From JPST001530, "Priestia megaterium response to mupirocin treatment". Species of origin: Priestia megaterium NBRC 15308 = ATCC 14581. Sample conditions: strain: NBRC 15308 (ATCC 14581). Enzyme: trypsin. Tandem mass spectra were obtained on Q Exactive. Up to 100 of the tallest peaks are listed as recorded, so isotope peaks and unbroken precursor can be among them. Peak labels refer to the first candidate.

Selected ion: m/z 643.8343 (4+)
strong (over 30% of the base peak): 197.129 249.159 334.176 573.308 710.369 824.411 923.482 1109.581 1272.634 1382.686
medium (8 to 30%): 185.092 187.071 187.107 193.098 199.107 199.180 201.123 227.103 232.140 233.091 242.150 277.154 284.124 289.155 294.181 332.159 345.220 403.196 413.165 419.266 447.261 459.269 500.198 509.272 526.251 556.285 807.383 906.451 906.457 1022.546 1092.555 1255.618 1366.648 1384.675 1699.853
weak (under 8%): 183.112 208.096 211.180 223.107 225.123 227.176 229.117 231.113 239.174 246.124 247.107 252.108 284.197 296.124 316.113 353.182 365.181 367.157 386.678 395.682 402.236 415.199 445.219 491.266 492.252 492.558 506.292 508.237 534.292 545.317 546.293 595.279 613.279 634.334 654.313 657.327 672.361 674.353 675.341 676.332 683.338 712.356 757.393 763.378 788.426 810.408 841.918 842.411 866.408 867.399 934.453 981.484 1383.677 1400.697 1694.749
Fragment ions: int. IS-H2O 183.112, int. SP 185.092, int. EG 187.071, int. SV 187.107, int. PE-CO 199.107, int. II-CO 199.180, int. IS 201.123, int. PE 227.103, int. II 227.176, y2 232.140, int. LQ 242.150, int. LY-CO 249.159, int. NH 252.108, int. LY 277.154, int. PEG 284.124, int. EGE 316.113, b3 334.176, y3 345.220, int. PEGE 413.165, a4 419.266, b4 447.261, y4 459.269, int. PEGEL 526.251, y10-H2O++ 546.293, y5-NH3 556.285, y5 573.308, int. PEGELQ 654.313, y6 710.369, y13++ 757.393, y7-NH3 807.383, y7 824.411, y15-NH3++ 841.918, y8-NH3 906.451, y8 923.482, y9 1022.546, y10-NH3 1092.555, y10 1109.581, y11-NH3 1255.618, y11 1272.634, y12-H2O 1382.686, y12 1400.697, y15 1699.853
Putative peptide: GLYIISPEGELQYSVVNHNNIGR
Probability: 99%
Also possible: none
Elemental formula: C114H178N32O36
Theoretical neutral mass: 2571.3082 Da
Error: -0.0 ppm
Explained intensity: 71%
Bonds covered: 15 of 22
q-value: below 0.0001
Protein: Uncharacterized protein (BG04_3628, A0A0B6AL41)
Observed mass: 2571.308 Da
Residues whose order the peaks leave open: G1-Y3, I5-E8, G9-E10, G22-R23